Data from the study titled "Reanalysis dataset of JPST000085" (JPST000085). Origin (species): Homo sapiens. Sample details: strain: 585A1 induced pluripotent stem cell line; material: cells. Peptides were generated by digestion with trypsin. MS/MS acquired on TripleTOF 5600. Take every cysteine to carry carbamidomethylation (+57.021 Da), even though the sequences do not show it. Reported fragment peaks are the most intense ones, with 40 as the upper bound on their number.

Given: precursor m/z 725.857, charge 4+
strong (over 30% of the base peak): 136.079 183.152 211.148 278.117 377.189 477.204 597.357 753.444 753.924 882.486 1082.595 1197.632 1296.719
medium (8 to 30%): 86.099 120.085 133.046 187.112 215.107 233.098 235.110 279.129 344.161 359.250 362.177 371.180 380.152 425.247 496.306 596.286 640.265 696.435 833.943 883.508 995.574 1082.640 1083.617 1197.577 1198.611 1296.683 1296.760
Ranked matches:
1. YNVYPTYDFACPIVDSIEGVTHALR: firm
Theoretical neutral mass: 2899.3851 Da
Intensity explained: 84%
Protein: Bifunctional glutamate/proline--tRNA ligase (EPRS1, P07814)
Protein's organism: Homo sapiens
Neutral mass: 2899.399 Da
Explained peaks:
m/z 86.099: imm L/I
m/z 120.085: imm F
m/z 133.046: imm C(cam)
m/z 136.079: imm Y
m/z 183.152: int(PI-CO)
m/z 211.148: int(PI)
m/z 215.107: int(VD)
m/z 278.117: b2
m/z 344.161: int(YPT-H2O)
m/z 359.250: y3
m/z 362.177: int(YPT)
m/z 371.180: int(CPI)
m/z 377.189: b3
m/z 380.152: int(TYD)
m/z 425.247: int(PIVD)
m/z 477.204: int(PTYD)
m/z 496.306: y4
m/z 597.357: y5
m/z 753.444: y7
m/z 753.924: y14++
m/z 833.943: y15++
m/z 882.486: y8
m/z 995.574: y9
m/z 1082.595: y10
m/z 1197.632: y11
m/z 1296.719: y12